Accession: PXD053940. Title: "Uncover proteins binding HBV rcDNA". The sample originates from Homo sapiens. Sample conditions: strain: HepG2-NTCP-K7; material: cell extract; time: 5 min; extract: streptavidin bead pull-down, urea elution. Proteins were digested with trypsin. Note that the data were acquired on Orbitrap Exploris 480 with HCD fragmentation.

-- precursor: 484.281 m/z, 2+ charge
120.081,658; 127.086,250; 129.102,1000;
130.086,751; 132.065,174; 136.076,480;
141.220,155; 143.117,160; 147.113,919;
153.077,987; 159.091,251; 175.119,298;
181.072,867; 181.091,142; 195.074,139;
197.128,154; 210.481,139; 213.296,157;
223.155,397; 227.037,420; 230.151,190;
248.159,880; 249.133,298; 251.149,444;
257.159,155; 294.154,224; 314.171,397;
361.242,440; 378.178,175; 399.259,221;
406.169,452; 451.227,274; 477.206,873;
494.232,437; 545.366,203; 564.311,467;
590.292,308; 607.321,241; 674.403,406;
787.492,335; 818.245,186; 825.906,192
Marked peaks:
| m/z | ion |
|---|---|
| 129.10 | y1-18 |
| 130.09 | y1-17 |
| 147.11 | y1 |
| 153.08 | a1 |
| 181.07 | b1 |
| 230.15 | y2-18 |
| 248.16 | y2 |
| 294.15 | b2 |
| 314.17 | internal LEA |
| 361.24 | y3 |
| 399.26 | internal AILT |
| 494.23 | b4 |
| 545.37 | y5 |
| 607.32 | b5 |
| 674.40 | y6 |
| 787.49 | y7 |
Ranking:
1) (carb)-HLEAILTK | 0.90
Molecular formula: C43H74N12O13 | Calculated mass: 966.5498 Da | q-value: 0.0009 | Protein match: HEAT repeat-containing protein 1 (HEATR1, Q9H583) | Observed mass: 966.547 Da | Residues the ladder does not order: none